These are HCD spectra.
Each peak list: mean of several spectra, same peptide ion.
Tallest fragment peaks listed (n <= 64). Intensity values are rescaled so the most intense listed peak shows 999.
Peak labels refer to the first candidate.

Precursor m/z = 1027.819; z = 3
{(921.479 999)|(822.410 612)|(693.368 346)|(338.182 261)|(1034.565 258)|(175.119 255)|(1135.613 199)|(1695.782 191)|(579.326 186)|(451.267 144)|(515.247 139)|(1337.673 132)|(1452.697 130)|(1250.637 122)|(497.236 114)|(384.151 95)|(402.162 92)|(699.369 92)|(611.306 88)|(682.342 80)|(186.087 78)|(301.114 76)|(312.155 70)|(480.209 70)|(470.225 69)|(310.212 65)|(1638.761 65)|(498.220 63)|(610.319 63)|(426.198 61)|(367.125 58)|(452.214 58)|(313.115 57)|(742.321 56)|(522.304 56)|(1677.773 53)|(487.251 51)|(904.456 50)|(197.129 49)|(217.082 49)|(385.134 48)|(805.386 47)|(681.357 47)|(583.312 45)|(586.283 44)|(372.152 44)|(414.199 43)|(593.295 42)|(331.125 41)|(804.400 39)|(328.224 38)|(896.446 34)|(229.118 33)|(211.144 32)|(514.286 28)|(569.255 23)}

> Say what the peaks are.
175.119: y1+
186.087: b2+
217.082: int. DT
229.118: int. VE
301.114: b3+
310.212: int. TLL-H2O
313.115: int. NDT-H2O
328.224: int. TLL
331.125: int. NDT
338.182: y2+
372.152: int. ENGA
384.151: b4-H2O+
385.134: b4-NH3+
402.162: b4+
451.267: y3+
487.251: a5+
497.236: b5-H2O+
498.220: b5-NH3+
515.247: b5+
522.304: y4+
579.326: y5+
610.319: b6-H2O+
611.306: b6-NH3+
681.357: b7-H2O+
682.342: b7-NH3+
693.368: y6+
699.369: b7+
804.400: y7-H2O+
805.386: y7-NH3+
822.410: y7+
896.446: b10-H2O+
904.456: y8-NH3+
921.479: y8+
1034.565: y9+
1135.613: y10+
1250.637: y11+
1337.673: y12+
1452.697: y13+
1638.761: y15+
1677.773: y16-H2O+
1695.782: y16+

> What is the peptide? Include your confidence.
ANDTLLAGGTMNNLGGEDSDTIVENGAIYR
Reliability: high, 99%
Competing matches: none found

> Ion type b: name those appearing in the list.
b2, b3, b4, b5 and b7.

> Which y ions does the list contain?
y1, y2, y3, y4, y5, y6, y7, y8, y9, y10, y11, y12, y13, y15 and y16.